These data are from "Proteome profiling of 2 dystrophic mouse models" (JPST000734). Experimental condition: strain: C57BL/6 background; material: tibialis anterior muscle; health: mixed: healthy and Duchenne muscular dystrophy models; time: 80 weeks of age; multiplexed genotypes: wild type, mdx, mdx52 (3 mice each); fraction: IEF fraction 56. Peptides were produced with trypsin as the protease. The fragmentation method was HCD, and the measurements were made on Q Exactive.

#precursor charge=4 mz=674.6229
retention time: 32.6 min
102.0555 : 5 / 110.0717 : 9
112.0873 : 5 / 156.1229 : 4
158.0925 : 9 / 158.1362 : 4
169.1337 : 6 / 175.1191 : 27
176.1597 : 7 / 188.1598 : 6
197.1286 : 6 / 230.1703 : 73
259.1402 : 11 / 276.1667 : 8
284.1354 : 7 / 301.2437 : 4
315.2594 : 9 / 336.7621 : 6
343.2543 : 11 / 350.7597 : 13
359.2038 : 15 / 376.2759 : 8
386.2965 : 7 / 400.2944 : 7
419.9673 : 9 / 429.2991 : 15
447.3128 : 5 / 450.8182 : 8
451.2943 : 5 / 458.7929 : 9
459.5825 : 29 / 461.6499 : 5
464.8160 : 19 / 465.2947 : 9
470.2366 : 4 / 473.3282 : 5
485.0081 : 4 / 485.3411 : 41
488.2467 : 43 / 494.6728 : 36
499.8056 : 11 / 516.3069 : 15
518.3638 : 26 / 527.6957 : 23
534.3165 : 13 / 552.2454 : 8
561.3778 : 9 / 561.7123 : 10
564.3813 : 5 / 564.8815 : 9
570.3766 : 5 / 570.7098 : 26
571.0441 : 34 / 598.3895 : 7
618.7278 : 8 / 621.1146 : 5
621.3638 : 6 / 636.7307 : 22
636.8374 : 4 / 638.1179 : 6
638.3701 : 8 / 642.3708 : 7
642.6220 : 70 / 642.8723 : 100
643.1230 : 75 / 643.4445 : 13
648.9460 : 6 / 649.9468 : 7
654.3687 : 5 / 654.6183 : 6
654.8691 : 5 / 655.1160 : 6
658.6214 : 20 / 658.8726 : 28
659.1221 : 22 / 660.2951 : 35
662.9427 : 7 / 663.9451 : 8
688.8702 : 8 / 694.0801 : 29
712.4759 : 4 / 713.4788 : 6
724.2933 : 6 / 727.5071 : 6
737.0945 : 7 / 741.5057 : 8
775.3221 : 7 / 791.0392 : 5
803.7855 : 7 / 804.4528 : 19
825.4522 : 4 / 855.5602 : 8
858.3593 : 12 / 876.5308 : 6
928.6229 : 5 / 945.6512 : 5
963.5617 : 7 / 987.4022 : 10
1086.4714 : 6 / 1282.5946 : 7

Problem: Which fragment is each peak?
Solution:
immonium E 102.0555
immonium R-NH3 112.0873
y1-NH3 158.0925
y1 175.1191
cleaved tag 230.1703
y2-NH3 259.1402
y2 276.1667
a1 315.2594
b1 343.2543
b2^2 350.7597
y3-CH4SO 359.2038
b3^2 400.2944
b5^3 429.2991
b6^3 461.6499
b4^2 464.8160
y4-CH4SO 488.2467
b7^3 494.6728
b8^3 527.6957
y4 552.2454
b9^3 570.7098
b9^3 13C 571.0441
b5^2 643.4445
parent-CH4SO^4 658.6214
parent-CH4SO^4 13C 658.8726
parent-CH4SO^4 13C2 659.1221
y6-CH4SO 660.2951
y6 724.2933
b7^2 741.5057
y7-CH4SO 775.3221
b8^2 791.0392
b9^2 855.5602
b4 928.6229

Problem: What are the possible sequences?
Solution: (+229.16)-IK(+229.16)VEK(+229.16)PVVEM(+15.99)DGDEM(+15.99)TR (secure)

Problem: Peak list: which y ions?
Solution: y1, y2, y4 and y6.

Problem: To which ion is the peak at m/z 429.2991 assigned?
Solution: m/z 429.2991: b5^3, the first 5 residues (IKVEK), charge 3+.